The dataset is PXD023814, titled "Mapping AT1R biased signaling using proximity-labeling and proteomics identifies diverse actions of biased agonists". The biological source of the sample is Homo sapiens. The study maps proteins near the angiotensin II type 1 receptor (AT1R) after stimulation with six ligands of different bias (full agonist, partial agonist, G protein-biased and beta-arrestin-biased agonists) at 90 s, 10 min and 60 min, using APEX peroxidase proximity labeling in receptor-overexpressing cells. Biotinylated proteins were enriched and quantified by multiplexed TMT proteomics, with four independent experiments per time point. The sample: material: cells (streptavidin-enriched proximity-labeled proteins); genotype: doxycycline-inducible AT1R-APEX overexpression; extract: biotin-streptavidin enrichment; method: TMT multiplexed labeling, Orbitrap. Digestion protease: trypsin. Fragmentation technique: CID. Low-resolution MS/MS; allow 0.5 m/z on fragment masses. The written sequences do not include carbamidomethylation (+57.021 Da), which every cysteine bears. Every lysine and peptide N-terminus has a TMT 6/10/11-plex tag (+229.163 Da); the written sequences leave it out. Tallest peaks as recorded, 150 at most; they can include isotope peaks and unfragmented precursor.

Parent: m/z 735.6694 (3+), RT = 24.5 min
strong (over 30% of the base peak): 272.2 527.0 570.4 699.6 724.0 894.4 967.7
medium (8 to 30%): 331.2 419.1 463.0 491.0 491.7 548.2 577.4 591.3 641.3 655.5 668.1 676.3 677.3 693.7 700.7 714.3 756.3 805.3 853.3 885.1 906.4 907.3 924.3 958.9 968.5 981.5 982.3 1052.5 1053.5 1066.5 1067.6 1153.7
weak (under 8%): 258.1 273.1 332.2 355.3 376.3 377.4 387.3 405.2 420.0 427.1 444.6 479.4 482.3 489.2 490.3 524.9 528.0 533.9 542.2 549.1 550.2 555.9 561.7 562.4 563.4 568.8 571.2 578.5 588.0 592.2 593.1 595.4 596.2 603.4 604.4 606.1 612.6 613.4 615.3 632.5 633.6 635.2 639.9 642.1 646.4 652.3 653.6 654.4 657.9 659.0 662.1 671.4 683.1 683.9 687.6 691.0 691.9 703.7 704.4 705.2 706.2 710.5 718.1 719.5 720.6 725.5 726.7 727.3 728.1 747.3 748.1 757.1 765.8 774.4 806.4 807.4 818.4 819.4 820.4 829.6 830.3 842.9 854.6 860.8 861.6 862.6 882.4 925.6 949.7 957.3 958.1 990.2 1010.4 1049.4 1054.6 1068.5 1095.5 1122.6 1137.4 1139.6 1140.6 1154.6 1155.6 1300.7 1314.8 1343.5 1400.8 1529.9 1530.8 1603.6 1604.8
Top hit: TPYFDAGASCTEQEM(+15.99)PR (confidence 0.99)
Mods: oxidation on M15 | Monoisotopic mass: 2203.9717 Da | Precursor mass error: +6.6 ppm | Explained intensity: 37% | Bonds covered: 13 of 16 | Neutral mass: 2203.986 Da | Order not shown by the fragments: P2-Y3, F4-D5, P16-R17
Marked peaks: 272.2 (y2); 331.2 (b1); 419.1 (y3); 420.0 (y3 iso1); 463.0 (b6++); 527.0 (b8++); 548.2 (y4); 549.1 (y4 iso1); 563.4 (a3); 570.4 (b9++); 577.4 (y9++); 591.3 (b3); 592.2 (b3 iso1); 641.3 (y11++ or b10-H2O++); 676.3 (y5); 677.3 (y5 iso1); 756.3 (b12-H2O++); 805.3 (y6); 806.4 (y6 iso1); 853.3 (b5); 885.1 (b14-H2O++); 906.4 (y7); 907.3 (y7 iso1); 924.3 (b6); 967.7 (b15++); 981.5 (b7); 1052.5 (b8); 1053.5 (b8 iso1); 1066.5 (y8); 1139.6 (b9)